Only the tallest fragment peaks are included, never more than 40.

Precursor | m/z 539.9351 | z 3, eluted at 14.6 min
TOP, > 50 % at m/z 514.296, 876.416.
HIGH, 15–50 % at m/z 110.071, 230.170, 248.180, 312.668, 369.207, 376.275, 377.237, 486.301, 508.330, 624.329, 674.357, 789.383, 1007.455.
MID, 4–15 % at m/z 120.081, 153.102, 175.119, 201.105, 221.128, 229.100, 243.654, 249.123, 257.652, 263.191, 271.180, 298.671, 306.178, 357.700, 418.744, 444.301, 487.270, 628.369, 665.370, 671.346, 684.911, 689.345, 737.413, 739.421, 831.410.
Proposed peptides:
1. [+229.1629]-FHPMSN[+0.9840]GQNLSR, confident
Mods: a TMT 6/10/11-plex tag on the N-terminus and deamidation on N6 | Elemental formula: C66[13C]4H109N20[15N]O21S | Calculated mass: 1616.7932 Da | Bonds covered: 7 of 11 | Source protein: Phosphatidylinositol transfer protein SFH5 (CTHT_0000520, G0RXV4) | Neutral mass: 1616.783 Da | Residues the ladder does not order: G7-S11
Fragment matches:
- 110.07: imm(H)
- 120.08: imm(F)
- 175.12: y1
- 201.11: PM-28 internal
- 229.10: PM internal
- 230.17: tag ion
- 257.65: b2(2+)
- 306.18: b3(2+)
- 377.24: b1
- 486.30: a2
- 514.30: b2
- 674.36: y6
- 789.38: y7
- 876.42: y8
- 1007.46: y9

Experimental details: The biological material was derived from Thermochaetoides thermophila. Conditions of this sample: strain: CGMCC 3.17990; material: mycelium; medium: CCM medium; time: 3 days growth; temperature: 30, 50 and 55 °C mixed in one TMT set; fraction: 9. Cleavage enzyme: trypsin. Instrument: Q Exactive Plus (fragmentation by HCD).